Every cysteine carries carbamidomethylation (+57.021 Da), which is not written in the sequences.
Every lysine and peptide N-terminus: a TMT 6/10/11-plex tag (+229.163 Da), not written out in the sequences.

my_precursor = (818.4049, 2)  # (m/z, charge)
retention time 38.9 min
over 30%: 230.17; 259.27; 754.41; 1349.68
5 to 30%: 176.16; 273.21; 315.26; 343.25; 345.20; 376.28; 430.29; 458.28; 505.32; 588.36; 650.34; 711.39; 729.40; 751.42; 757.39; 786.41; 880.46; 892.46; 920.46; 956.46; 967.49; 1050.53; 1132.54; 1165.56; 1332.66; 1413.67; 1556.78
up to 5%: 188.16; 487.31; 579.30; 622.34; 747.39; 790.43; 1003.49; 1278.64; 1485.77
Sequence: IDM(+15.99)SEYM(+15.99)EK
How sure: 0.80
Also possible: LDM(+15.99)SEYM(+15.99)EK (0.15)
Leucine and isoleucine cannot be told apart here.
Neutral mass: 1634.795 Da
Ion assignments for the leading candidate: y1 (376.28), y2 (505.32), b1 (343.25), b2 (458.28), y2-18 (487.31), y3-64 (588.36), y4-64 (751.42), y5-64 (880.46), y6-64 (967.49), b5-64 (757.39), b6-64 (920.46), a1 (315.26), a2 (430.29), p-64(2+) (786.41), intact tag (230.17)

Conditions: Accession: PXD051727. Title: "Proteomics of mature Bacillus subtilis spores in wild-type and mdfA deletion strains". Organism(s): Bacillus subtilis PY79. Recorded for this sample: strain: PY79; material: mature spores; extract: high pH reversed-phase peptide fraction; fraction: 2. Enzyme: trypsin. MS/MS acquired on Orbitrap Fusion.